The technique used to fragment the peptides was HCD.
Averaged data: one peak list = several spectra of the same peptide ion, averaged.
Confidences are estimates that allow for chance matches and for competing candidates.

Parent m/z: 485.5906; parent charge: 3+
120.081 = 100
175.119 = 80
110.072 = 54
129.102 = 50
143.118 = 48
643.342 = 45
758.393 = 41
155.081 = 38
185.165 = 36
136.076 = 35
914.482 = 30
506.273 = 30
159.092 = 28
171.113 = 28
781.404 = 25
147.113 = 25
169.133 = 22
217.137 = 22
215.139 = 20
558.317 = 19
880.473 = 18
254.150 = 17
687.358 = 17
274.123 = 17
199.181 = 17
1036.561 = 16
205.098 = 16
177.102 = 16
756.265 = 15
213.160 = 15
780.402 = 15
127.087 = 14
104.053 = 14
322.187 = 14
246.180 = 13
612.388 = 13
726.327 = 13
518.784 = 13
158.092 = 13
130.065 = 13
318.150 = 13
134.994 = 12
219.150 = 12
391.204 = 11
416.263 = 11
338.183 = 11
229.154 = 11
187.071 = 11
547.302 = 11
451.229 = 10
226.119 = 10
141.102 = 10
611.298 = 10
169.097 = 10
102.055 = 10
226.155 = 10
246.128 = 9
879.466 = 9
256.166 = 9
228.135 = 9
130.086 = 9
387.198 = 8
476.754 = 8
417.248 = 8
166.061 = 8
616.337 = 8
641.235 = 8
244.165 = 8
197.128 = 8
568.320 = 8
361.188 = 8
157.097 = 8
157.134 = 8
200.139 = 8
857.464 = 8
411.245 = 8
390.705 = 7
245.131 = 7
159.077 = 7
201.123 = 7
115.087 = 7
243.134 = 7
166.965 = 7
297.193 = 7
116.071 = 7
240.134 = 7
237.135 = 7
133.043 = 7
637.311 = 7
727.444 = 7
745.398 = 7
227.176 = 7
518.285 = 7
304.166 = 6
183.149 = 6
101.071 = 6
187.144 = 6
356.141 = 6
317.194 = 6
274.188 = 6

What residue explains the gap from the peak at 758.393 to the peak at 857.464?
The two peaks differ by 99.071; this matches valine (V), residue mass 99.068.

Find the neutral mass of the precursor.
M = (m/z − 1.00728) × 3 = 1453.750 Da.

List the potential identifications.
GCIVAPGVAEFHVR, probability 0.98

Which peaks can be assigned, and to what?
y1	175.119
y2	274.188
y3	411.245
y4	558.317
y5	687.358
y6	758.393
y7	857.464
y8	914.482
y9(2+)	506.273
b3	274.123
y1-NH3	158.092
a2	133.043
a3	246.128
internal APG	226.119
internal GVA	228.135
internal PGV	254.150
E immonium	102.055
H immonium	110.072
F immonium	120.081

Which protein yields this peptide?
Pyridoxal kinase PdxY (pdxY, P77150), residues 121 to 134.

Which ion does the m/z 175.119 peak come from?
m/z 175.119, ion y1, the last residue (R), charge 1+.

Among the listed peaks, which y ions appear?
y1, y2, y3, y4, y5, y6, y7, y8 and y9.

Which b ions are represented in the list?
b3.